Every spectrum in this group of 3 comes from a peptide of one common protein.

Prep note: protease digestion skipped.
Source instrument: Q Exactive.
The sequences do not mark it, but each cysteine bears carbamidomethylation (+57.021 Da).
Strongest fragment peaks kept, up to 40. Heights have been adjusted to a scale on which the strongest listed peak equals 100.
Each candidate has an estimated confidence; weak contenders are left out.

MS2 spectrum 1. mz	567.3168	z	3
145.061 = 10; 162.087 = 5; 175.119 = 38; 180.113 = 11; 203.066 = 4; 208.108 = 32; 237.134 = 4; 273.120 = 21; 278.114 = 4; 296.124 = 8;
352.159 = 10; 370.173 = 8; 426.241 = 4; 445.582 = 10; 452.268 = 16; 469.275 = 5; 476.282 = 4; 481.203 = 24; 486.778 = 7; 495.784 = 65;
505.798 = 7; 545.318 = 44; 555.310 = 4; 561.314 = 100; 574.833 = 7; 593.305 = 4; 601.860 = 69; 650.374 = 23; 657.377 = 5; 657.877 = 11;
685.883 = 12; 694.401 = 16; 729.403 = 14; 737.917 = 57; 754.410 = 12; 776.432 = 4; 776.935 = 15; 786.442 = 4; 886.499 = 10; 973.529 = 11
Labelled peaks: 175.119 -> y1 +R, 650.374 -> y6, 452.268 -> y8++ +PR, 495.784 -> y9++ +S, 545.318 -> y10++ +V, 601.860 -> y11++ +L, 694.401 -> y13++ +GQ, 737.917 -> y14++ +S, 786.442 -> y15++ +P, 370.173 -> b4, 886.499 -> y8-NH3, 973.529 -> y9-NH3, 486.778 -> y9-H2O++, 657.377 -> y12-NH3++, 729.403 -> y14-NH3++, 208.108 -> b2-H2O, 296.124 -> b3-NH3, 352.159 -> b4-H2O, 481.203 -> b5-NH3, 593.305 -> b6-H2O, 685.883 -> b14-H2O++, 754.410 -> b15-H2O++, 561.314 -> precursor-H2O+++, 145.061 -> internal SG, 273.120 -> internal SGQ
Shortlist:
- QPSGQLVSPRPAGLHR (99%)

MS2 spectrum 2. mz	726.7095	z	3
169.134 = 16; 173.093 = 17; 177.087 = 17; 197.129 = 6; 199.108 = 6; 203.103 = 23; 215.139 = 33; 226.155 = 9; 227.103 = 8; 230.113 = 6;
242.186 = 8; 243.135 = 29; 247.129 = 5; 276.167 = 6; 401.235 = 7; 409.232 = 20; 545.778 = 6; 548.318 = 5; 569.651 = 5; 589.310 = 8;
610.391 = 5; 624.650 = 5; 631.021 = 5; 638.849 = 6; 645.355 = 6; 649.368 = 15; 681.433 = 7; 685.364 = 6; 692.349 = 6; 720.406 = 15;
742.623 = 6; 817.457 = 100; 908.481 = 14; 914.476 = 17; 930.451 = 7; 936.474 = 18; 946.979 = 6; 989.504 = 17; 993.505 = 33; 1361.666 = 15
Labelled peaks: 548.318 -> y4, 649.368 -> y5 +T, 720.406 -> y6 +A, 817.457 -> y7 +P, 409.232 -> y7++, 989.504 -> y9 +GD, 401.235 -> b3 +IMR, 645.355 -> b5 +PF, 936.474 -> b7 +YQ, 993.505 -> b8 +G, 545.778 -> b9++ +P, 1361.666 -> b12 +VGD, 914.476 -> y8-H2O, 908.481 -> a7, 169.134 -> internal PV-CO, 173.093 -> internal AT, 197.129 -> internal PV, 589.310 -> internal PATYR
Shortlist:
- IMRPFYQGPVGDPATYRLP (99%)

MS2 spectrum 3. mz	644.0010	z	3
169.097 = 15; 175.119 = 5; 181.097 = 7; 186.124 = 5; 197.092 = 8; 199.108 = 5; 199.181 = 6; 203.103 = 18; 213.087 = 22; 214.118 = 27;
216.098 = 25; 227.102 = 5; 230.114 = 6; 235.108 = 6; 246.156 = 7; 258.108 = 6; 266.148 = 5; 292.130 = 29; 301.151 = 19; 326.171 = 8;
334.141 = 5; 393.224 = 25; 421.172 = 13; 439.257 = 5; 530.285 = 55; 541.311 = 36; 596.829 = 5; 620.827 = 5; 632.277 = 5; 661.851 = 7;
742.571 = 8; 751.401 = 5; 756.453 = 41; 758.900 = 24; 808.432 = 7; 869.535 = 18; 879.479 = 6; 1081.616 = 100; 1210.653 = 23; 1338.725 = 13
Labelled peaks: 175.119 -> y1 +R, 246.156 -> y2 +A, 393.224 -> y3 +F, 530.285 -> y4 +H, 756.453 -> y6 +II, 869.535 -> y7 +I, 1081.616 -> y9 +PD, 541.311 -> y9++, 1210.653 -> y10 +E, 1338.725 -> y11 +Q, 751.401 -> y12++ +Y, 214.118 -> b2 +VN, 301.151 -> b3 +S, 596.829 -> y10-H2O++, 197.092 -> b2-NH3, 186.124 -> a2, 199.108 -> internal EP-CO, 213.087 -> internal PD, 216.098 -> internal SQ, 227.102 -> internal EP, 230.114 -> internal QE-CO, 258.108 -> internal QE, 292.130 -> internal QY, 326.171 -> internal PDI, 421.172 -> internal YQE, 439.257 -> internal PDII
Shortlist:
- VNSQYQEPDIIIHFAR (99%)

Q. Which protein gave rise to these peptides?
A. Matrix metalloproteinase-25 (Mmp25, Q3U435, Mus musculus).

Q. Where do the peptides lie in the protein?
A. VNSQYQEPDIIIHFAR (215-230), IMRPFYQGPVGDPATYRLP (304-322), QPSGQLVSPRPAGLHR (397-412).

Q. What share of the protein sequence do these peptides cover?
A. In residues: 51 of 615, or 8%.